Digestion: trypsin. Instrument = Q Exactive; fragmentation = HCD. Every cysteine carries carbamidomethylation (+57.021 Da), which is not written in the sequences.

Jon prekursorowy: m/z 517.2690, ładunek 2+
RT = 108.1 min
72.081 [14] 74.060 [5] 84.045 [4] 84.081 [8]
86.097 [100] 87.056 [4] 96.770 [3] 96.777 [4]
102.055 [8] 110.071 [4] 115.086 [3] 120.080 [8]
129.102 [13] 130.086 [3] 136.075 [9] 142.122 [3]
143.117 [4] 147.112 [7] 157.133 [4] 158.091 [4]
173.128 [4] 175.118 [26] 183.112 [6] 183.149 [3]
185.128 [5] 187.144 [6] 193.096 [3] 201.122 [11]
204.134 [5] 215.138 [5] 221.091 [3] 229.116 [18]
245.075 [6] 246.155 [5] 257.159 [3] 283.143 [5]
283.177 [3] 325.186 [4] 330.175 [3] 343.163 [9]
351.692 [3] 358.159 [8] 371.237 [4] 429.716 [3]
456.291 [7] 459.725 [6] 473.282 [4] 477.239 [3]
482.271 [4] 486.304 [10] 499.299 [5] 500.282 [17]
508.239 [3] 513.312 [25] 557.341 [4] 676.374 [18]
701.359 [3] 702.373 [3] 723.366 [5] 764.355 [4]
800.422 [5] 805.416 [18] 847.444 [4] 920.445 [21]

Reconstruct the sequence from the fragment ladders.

The precursor at m/z 517.2690 with charge 2+ has a neutral mass of 1032.523 Da.

Beginning at water plus a proton (19.018), read the y ions from the C-terminus:
y1 175.118: +156.100 = R
y2 246.155: +71.037 = A
y4 456.291: +210.136 = a gap, perhaps L/I + P
y5 513.312: +57.021 = G
y6 676.374: +163.062 = Y
y7 805.416: +129.042 = E
y8 920.445: +115.029 = D
Subtracting the last y ion from MH+: 113.09 = L/I

b ladder, read from the N-terminal end, beginning with a proton (1.007):
b2 229.116: +228.109 = a gap, perhaps D + L/I, or E + V, or M + P
b3 358.159: +129.043 = E

Result: LDEYG[210.136 Da]AR, incomplete where a mass is shown. Read L as L or I.

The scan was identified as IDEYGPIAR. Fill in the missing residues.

210.136 = PI (calculated 210.137)
Calculated mass 1032.524 Da; observed 1032.523 Da.

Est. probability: 99%
Fragment assignments:
y1	175.118
y2	246.155
y4	456.291
y5	513.312
y5 2+	257.159
y6	676.374
y7	805.416
y8	920.445
b2	229.116
b3	358.159
y1-NH3	158.091
y6-NH3 2+	330.175
a2	201.122
int(IA-CO)	157.133
int(IA)	185.128
int(YG-CO)	193.096
int(YG)	221.091
int(DE)	245.075
imm. E-H2O	84.045
imm. L/I	86.097
imm. E	102.055
imm. Y	136.075